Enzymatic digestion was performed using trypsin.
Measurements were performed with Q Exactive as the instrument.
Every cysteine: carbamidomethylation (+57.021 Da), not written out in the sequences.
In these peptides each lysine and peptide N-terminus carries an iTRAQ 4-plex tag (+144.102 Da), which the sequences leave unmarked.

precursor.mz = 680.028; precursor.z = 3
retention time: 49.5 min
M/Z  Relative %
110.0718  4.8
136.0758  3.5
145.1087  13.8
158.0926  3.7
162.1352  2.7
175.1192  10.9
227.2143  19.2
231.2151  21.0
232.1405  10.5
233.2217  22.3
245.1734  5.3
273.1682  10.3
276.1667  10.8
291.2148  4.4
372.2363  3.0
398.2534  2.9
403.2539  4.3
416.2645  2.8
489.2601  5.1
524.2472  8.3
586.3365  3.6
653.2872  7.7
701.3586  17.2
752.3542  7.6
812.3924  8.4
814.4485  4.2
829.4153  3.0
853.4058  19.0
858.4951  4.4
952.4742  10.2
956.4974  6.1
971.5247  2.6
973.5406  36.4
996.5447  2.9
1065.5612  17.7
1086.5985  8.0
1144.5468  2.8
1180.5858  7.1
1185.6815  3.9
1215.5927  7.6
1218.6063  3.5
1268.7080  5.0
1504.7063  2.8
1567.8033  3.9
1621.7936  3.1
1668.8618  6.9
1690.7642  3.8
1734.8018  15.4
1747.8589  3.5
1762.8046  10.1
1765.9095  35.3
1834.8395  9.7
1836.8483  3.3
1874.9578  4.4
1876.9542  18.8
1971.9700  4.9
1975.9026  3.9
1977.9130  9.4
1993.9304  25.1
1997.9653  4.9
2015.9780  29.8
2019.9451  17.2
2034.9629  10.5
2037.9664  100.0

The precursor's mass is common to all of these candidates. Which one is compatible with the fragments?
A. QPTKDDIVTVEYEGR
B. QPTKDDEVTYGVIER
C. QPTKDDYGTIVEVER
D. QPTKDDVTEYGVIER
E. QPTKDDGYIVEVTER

A = QPTKDDIVTVEYEGR. Series b and y, matched ions: 17 for A, 9 for B, 9 for C, 9 for D and 9 for E.

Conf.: 0.99
Matched peaks: 1765.91 y14; 853.41 y7; 1065.56 y9; 701.36 int PTKDD; 145.11 whole tag; 175.12 y1; 232.14 y2; 273.17 b1; 952.47 y8; 524.25 y4; 1086.60 b7; 653.29 y5; 752.35 y6; 1180.59 y10; 1668.86 y13; 956.50 b6-NH3; 245.17 a1; 1268.71 b9-H2O; 858.50 b5; 814.45 int PTKDDI; 1185.68 b8; 1567.80 y12; 158.09 y1-NH3; 586.34 int PTKD; 136.08 imm(Y); 372.24 b4++